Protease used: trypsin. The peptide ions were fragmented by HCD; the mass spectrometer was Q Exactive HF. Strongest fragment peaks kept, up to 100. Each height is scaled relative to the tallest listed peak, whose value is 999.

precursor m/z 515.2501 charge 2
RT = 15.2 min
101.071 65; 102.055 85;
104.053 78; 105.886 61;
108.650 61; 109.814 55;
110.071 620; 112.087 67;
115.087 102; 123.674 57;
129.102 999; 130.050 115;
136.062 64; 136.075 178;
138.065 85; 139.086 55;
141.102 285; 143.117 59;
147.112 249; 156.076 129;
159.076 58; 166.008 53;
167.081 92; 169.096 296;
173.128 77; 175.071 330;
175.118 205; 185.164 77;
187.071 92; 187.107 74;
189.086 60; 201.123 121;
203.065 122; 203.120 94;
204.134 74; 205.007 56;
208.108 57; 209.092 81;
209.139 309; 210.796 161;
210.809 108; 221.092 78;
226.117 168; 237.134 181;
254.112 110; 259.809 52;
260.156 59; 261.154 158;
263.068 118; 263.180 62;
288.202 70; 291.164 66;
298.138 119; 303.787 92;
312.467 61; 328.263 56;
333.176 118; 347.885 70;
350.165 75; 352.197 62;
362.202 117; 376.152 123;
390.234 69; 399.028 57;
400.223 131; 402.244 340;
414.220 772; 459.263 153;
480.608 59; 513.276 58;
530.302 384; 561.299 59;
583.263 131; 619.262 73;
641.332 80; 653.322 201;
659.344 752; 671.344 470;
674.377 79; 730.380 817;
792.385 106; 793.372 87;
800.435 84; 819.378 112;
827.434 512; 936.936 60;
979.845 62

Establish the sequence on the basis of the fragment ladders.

Since the precursor at m/z 515.2501 has charge 2+, its neutral mass is 1028.486 Da.

y series from the C-terminal end, starting value H2O + H+ (19.018):
y1 175.118: +156.100 = R
y2 288.202: +113.084 = L/I
y ion 402.244: +114.042 = a gap consistent with N, or G + G
y ion 530.302: +128.058 = Q
y ion 659.344: +129.042 = E
y ion 730.380: +71.036 = A
y ion 827.434: +97.054 = P
How far from the last y ion to MH+? 202.06 = possibly A + M, or D + S

Result: (202.06 Da)PAEQ(114.042 Da)LR, incomplete where a mass is shown. Each L may be isoleucine.

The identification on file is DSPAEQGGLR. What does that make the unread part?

Gap 202.06 -> DS (202.059)
Gap 114.042 -> GG (114.043)
Whole peptide: calculated 1028.489 Da, measured 1028.486.

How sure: high
Ions assigned:
101.071,imm Q
102.055,imm E
112.087,imm R-NH3
175.071,a2
175.118,y1
203.065,b2
288.202,y2
298.138,int(PAE)
402.244,y4
414.220,y8(2+)
513.276,y5-NH3
530.302,y5
641.332,y6-H2O
659.344,y6
730.380,y7
827.434,y8